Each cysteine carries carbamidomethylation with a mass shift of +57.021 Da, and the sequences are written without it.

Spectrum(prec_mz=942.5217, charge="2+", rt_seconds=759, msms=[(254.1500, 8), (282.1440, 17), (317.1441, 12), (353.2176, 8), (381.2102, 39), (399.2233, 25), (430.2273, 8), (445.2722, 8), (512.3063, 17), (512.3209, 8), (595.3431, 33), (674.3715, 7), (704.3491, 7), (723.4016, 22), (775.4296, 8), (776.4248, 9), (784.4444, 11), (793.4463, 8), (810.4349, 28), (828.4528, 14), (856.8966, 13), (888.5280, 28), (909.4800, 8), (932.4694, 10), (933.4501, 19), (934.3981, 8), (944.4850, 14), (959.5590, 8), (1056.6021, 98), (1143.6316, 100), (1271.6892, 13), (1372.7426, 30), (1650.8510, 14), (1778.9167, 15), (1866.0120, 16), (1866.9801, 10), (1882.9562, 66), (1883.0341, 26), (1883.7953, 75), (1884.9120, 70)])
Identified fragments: 282.1440 is b3-H2O | 317.1441 is int(TQS) | 381.2102 is b4-H2O | 399.2233 is b4 | 430.2273 is int(LTQS) | 445.2722 is y4 | 512.3063 is b5 | 595.3431 is b6-H2O | 674.3715 is y7 | 723.4016 is b7-H2O | 775.4296 is y8 | 784.4444 is y16-NH3²⁺ | 810.4349 is b8-H2O | 828.4528 is b8 | 888.5280 is y9 | 959.5590 is y10 | 1056.6021 is y11 | 1143.6316 is y12 | 1271.6892 is y13 | 1372.7426 is y14
Leading candidate: GEIVLTQSPAITAASLGQK
Reliability: confident
Monoisotopic mass: 1883.0364 Da
Share of listed intensity explained: 56%
Order not shown by the fragments: G1-V4, A13-S15, L16-K19

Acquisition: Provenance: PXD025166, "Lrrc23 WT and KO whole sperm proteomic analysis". This one is from Mus musculus. Sample conditions: material: sperm; genotype: wild type; extract: urea lysate, trypsin digest. Digestion was done with trypsin. Spectrometer: timsTOF Pro.